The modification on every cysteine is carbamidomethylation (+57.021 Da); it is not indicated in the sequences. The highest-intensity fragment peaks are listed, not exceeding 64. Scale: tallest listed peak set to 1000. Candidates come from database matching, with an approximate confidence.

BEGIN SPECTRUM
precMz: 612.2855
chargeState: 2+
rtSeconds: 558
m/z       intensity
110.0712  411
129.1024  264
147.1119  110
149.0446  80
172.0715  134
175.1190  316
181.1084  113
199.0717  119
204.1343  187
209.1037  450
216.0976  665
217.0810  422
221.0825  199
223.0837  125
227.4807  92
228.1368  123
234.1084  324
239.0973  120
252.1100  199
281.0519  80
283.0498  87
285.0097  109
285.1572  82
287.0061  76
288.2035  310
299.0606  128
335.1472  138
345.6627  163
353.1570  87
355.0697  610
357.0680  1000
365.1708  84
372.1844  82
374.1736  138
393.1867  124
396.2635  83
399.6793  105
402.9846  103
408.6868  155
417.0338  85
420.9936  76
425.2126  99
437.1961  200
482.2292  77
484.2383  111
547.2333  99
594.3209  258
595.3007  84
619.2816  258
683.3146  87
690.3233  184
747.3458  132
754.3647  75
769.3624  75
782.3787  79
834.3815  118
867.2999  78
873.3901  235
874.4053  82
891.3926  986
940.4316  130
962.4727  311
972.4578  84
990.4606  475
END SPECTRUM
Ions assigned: 234.1084 is y(2), 209.1037 is b(2), 393.1867 is b(4), 619.2816 is b(6), 690.3233 is b(7), 345.6627 is b(7)^2, 747.3458 is b(8), 374.1736 is b(8)^2, 891.3926 is b(10), 990.4606 is b(11), 216.0976 is y(2)-H2O, 217.0810 is y(2)-NH3, 372.1844 is y(4)-H2O, 365.1708 is b(8)-H2O^2, 408.6868 is b(9)-H2O^2, 873.3901 is b(10)-H2O, 437.1961 is b(10)-H2O^2, 972.4578 is b(11)-H2O, 181.1084 is a(2), 962.4727 is a(11), 285.1572 is GVQ internal, 110.0712 is imm H
Best match: HAPSPEAGSGVQS
Assignment confidence: 99%
Other possibilities: none found
Modified residues: none
Formula: C50H78N16O20
Calculated mass: 1222.5578 Da
Mass error: -1.1 ppm
Intensity explained: 48%
Bonds covered: 7 of 12
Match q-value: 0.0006
Protein match: PNKD metallo-beta-lactamase domain containing (PNKD, Q2M2S4)
Location: 130-142
Taxon: Bos taurus
Measured neutral mass: 1222.556 Da

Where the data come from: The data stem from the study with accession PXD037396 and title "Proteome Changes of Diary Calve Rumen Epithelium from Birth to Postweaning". Sample species: Bos taurus. Experimental condition: strain: Holstein; material: rumen epithelium. Digestion protease: trypsin. Peptides were fragmented with HCD and the spectra were recorded on Q Exactive HF.